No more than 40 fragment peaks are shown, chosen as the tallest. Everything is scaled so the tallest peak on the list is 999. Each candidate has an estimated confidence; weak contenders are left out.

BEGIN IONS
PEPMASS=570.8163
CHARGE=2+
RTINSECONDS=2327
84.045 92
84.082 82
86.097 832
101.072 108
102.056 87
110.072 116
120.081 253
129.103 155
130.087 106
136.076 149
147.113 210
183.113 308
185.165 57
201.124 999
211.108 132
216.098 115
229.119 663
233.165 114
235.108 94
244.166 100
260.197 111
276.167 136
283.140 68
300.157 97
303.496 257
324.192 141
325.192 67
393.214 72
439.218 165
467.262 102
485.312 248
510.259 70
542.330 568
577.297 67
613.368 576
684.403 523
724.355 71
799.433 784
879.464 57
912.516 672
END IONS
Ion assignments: a2 = 201.124; immonium L/I = 86.097; y8 = 799.433; y9 = 912.516; b2 = 229.119; y6 = 613.368; y5 = 542.330; y7 = 684.403; y4 = 485.312; y1 = 147.113; b4-H2O = 439.218; y1-H2O = 129.103; b3-H2O = 324.192; b2-H2O = 211.108; y2 = 260.197; immonium Q = 101.072; y1-NH3 = 130.087; LDA internal = 300.157; immonium E-H2O = 84.045; a1 = 102.056; immonium K-NH3 = 84.082; b5-H2O = 510.259; GPQ internal = 283.140
Top candidate: EVLDAAGPQLK
Chance of being right: 99%
Modifications: none
Error: -0.5 ppm
Intensity explained: 78%
Cleavages seen: 8 of 10
Observed mass: 1139.618 Da

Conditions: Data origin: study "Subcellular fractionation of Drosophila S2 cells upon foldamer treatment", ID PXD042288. Sample source (organism): Drosophila melanogaster. Digested with trypsin. The instrument in this experiment was Q Exactive HF; ions were fragmented by HCD.